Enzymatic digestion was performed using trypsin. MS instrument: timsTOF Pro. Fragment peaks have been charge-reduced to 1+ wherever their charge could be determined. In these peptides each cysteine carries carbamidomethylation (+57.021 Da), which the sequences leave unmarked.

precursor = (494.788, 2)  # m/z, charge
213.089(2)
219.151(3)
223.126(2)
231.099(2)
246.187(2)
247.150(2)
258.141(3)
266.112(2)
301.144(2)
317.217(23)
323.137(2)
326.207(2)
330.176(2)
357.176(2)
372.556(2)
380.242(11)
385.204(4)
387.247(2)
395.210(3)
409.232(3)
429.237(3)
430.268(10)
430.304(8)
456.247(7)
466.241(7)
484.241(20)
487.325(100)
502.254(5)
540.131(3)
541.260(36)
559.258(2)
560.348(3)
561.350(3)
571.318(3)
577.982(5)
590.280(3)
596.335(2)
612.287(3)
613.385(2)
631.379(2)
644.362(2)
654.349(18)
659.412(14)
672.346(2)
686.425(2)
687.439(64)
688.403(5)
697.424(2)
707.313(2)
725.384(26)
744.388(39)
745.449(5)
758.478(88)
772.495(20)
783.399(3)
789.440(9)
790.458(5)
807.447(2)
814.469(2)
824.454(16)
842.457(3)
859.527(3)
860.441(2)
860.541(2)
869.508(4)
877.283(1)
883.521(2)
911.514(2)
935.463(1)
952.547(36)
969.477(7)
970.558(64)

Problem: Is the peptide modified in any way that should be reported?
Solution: Yes (lactylation on K4).

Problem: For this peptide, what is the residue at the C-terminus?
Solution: Lysine, K.

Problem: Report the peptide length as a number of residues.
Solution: The peptide has 9 residues.

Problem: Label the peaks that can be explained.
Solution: 317.217 = y3 | 430.304 = y4 | 487.325 = y5 | 687.439 = y6 | 758.478 = y7 | 859.527 = y8 | 430.268 = y8 2+ | 231.099 = b2 | 502.254 = b4 | 672.346 = b6 | 842.457 = b8 | 213.089 = b2-H2O | 484.241 = b4-H2O | 541.260 = b5-H2O | 654.349 = b6-H2O | 725.384 = b7-H2O | 824.454 = b8-H2O | 644.362 = a6 | 814.469 = a8

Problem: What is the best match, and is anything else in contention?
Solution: ETAK(lac)GLAVK [0.90]

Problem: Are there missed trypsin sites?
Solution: None present.

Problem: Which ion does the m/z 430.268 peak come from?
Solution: What appears at m/z 430.268 is y8 2+, namely the last 8 residues (TAKGLAVK), charge 2+.